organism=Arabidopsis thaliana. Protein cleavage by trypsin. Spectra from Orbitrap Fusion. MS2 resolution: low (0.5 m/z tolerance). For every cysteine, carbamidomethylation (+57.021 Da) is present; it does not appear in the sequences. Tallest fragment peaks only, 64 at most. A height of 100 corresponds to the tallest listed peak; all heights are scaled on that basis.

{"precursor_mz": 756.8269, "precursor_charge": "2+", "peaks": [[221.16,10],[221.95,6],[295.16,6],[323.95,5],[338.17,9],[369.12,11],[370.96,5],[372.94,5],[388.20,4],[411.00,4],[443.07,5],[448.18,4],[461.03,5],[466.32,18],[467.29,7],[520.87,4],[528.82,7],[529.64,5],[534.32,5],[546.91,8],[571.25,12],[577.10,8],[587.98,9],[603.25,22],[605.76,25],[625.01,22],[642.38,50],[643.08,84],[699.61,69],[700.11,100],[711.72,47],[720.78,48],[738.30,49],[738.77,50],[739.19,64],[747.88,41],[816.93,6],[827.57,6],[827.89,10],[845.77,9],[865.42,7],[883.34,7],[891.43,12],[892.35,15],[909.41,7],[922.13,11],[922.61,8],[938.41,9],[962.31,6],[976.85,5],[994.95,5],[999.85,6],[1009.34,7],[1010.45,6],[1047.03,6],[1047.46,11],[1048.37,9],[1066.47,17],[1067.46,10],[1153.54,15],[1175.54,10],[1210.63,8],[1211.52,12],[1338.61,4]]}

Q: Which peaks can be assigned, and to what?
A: {"y2": 338.17, "y3": 466.32, "y4": 603.25, "y6": 865.42, "y7": 922.61, "y8": 1009.34, "y9": 1066.47, "y10": 1153.54, "y11": 1210.63, "y11(2+)": 605.76, "b12": 1047.46, "b13": 1175.54, "b14": 1338.61, "y3-H2O": 448.18, "b11-H2O": 892.35, "p-H2O(2+)": 747.88, "y3 isotope": 467.29, "b12 isotope": 1048.37, "y9 isotope": 1067.46}

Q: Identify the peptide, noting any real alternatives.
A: GSSAGSGSGDFHQYR
Est. probability: 0.99

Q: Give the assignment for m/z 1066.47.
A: The peak at m/z 1066.47 is assigned to y9, which represents the last 9 residues (GSGDFHQYR), charge 1+.

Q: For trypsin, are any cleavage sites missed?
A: Missed sites: 0.

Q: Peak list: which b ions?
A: b12, b13 and b14.